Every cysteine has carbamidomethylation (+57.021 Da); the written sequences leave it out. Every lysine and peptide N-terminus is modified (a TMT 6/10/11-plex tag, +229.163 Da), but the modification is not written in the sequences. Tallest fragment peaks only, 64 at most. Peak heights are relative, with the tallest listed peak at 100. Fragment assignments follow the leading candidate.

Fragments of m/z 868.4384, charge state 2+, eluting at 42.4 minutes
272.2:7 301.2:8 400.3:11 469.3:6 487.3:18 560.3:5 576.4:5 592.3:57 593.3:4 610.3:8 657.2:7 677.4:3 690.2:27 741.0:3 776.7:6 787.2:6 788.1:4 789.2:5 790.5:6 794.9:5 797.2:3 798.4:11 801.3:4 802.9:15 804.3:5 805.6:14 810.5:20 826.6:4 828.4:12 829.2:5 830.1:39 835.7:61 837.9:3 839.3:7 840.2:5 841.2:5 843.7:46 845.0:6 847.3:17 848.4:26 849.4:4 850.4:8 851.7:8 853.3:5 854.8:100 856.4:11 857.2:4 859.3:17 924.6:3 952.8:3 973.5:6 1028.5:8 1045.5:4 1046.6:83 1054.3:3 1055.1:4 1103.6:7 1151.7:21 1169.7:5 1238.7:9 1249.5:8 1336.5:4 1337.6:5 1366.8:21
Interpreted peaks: y(2) +PR = 272.2, y(6) = 690.2, y(11) = 1249.5, y(12) +S = 1336.5, b(1) +A = 301.2, b(2) +V = 400.3, b(3) +S = 487.3, b(8) = 1046.6, b(9) +G = 1103.6, y(6)-H3PO4 = 592.3, y(11)-H3PO4 = 1151.7, y(11)-H3PO4^2 = 576.4, y(12)-H3PO4 = 1238.7, y(13)-H3PO4 = 1337.6, b(3)-H2O = 469.3, b(8)-H2O = 1028.5, b(12)-H3PO4 = 1366.8, a(6) = 790.5, p-H2O^2 = 859.3, y(6)-H3PO4+i = 593.3
Leading candidate: AVSPPHLDGPPS(+79.97)PR - 0.99
PTMs: phosphorylation on S12 | Chemical formula: C71[13C]4H120N20[15N]O24P | Theoretical neutral mass: 1734.8657 Da | Error: -2.0 ppm | Explained intensity: 39% | Bond coverage: 6 of 13 | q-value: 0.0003 | Source protein: Protein PML (PML, P29590) | Organism: Homo sapiens | Precursor neutral mass: 1734.862 Da | Residues whose order the peaks leave open: P4-D8, P10-S12, P13-R14

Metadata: Sampled organism(s): Homo sapiens. Experimental condition: strain: HEK293T; material: cells; extract: phosphopeptide enrichment (Fe-NTA); fraction: 5. For digestion, trypsin was used. Fragmentation was carried out by CID, with Orbitrap Fusion Lumos as the instrument. Expect fragment mass errors of up to 0.5 m/z.